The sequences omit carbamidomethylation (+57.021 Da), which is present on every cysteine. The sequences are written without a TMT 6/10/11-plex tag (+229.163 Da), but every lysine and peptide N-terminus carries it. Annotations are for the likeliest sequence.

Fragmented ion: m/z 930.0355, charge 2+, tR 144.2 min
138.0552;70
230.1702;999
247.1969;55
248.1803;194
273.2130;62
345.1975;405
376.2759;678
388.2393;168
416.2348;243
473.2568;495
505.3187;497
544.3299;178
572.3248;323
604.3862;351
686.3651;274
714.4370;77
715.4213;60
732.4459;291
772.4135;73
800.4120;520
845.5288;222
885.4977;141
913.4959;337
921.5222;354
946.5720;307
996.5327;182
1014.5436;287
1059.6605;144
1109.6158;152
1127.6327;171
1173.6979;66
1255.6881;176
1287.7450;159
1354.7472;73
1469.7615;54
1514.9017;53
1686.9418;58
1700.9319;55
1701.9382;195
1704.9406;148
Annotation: y1+ +K (376.2759), y2+ +E (505.3187), y3+ +V (604.3862), y4+ +Q (732.4459), y5+ +I (845.5288), y6+ +T (946.5720), y7+ +L (1059.6605), y8+ +N (1173.6979), y9+ +N (1287.7450), b1+ +D (345.1975), b2+ +A (416.2348), b3+ +G (473.2568), b4+ +V (572.3248), b5+ +N (686.3651), b6+ +N (800.4120), b7+ +L (913.4959), b8+ +T (1014.5436), b9+ +I (1127.6327), b10+ +Q (1255.6881), b11+ +V (1354.7472), y4-H2O+ (714.4370), y4-NH3+ (715.4213), b8-H2O+ (996.5327), b9-H2O+ (1109.6158), a2+ (388.2393), a4+ (544.3299), a6+ (772.4135), a7+ (885.4977), precursor-NH3++ (921.5222), tag ion (230.1702)
Plausible peptides:
#1 DAGVNNLTIQVEK - 0.99
Modified residues: only the fixed ones; Calculated mass: 1858.0566 Da; Share of listed intensity explained: 90%; Bond coverage: 12 of 12; Taxon: Homo sapiens; Order not fixed by the main ion series: none

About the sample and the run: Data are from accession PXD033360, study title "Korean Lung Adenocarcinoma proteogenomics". Sample from Homo sapiens. The sample: material: lung tissue; clinical group: never-smoker lung adenocarcinoma without EGFR or ALK alteration; extract: tryptic peptides, high-pH reversed-phase fraction, global proteome; fraction: 14. Peptides were produced with trypsin as the protease. Spectra were recorded on Q Exactive using HCD fragmentation.